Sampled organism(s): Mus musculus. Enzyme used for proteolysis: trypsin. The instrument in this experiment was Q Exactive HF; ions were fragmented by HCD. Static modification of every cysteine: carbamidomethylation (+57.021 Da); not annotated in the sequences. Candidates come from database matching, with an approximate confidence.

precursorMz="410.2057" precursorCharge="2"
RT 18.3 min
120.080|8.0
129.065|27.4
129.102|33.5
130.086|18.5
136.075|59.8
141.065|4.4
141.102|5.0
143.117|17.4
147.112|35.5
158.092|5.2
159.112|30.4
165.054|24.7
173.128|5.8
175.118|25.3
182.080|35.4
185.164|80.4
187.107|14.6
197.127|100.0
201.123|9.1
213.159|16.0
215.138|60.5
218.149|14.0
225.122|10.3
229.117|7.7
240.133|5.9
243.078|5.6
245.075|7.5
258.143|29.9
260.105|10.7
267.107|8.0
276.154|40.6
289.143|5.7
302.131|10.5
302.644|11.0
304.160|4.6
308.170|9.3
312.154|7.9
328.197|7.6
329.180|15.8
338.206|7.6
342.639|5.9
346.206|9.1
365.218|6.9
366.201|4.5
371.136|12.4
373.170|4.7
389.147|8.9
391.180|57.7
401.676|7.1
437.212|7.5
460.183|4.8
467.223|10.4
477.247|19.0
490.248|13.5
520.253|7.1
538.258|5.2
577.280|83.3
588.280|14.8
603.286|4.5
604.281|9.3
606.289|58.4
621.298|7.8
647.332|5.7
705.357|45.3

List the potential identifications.
* EISVDEK: confident, 99%

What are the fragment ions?
577.28 [y5], 215.14 [a2], 391.18 [y3], 276.15 [y2], 147.11 [y1], 129.10 [y1-H2O], 258.14 [y2-H2O], 130.09 [y1-NH3], 490.25 [y4], 302.13 [int SVD], 225.12 [b2-H2O], 312.15 [b3-H2O], 289.14 [y5++], 373.17 [y3-H2O]

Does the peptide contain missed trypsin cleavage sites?
No site was missed.

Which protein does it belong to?
Myomesin-1 (Myom1, Q62234), residues 1379 to 1385.

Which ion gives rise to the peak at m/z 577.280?
m/z 577.280 is y5: the last 5 residues (SVDEK), charge 1+.